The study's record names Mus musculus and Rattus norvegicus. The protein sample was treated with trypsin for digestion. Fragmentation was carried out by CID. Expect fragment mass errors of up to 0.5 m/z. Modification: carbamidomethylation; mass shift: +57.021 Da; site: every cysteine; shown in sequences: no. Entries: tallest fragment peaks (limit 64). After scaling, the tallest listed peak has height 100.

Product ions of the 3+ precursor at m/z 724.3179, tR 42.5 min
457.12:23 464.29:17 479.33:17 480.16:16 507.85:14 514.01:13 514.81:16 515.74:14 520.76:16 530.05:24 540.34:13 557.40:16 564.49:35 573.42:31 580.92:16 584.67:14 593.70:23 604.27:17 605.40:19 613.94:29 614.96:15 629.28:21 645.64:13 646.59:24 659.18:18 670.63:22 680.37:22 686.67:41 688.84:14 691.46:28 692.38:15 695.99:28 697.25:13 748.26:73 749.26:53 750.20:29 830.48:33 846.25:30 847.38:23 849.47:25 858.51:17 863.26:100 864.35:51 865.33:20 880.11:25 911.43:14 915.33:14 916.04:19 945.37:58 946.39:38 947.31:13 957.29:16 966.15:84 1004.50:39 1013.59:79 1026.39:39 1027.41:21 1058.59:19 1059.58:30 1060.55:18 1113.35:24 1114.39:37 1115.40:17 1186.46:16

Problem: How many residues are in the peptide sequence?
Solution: Its length is 18 residues.

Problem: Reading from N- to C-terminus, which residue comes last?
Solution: Lysine, symbol K.

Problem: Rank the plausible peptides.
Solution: {"VCEREATVLSYDGSM[Oxidation]YM[Oxidation]K": "firm"}

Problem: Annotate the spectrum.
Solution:
863.26  y7
748.26  y6
945.37  b8
864.35  y7 13C
1026.39  y8
946.39  b8 13C
573.42  b10 2+
846.25  b7
613.94  y10 2+
1113.35  y9
457.12  y3
1027.41  y8 13C
604.27  y4
557.40  y9 2+

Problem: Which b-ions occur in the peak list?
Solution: b7, b8 and b10.

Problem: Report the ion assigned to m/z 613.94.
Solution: The ion y10 2+ accounts for m/z 613.94: the last 10 residues (LSYDGSMYMK), charge 2+.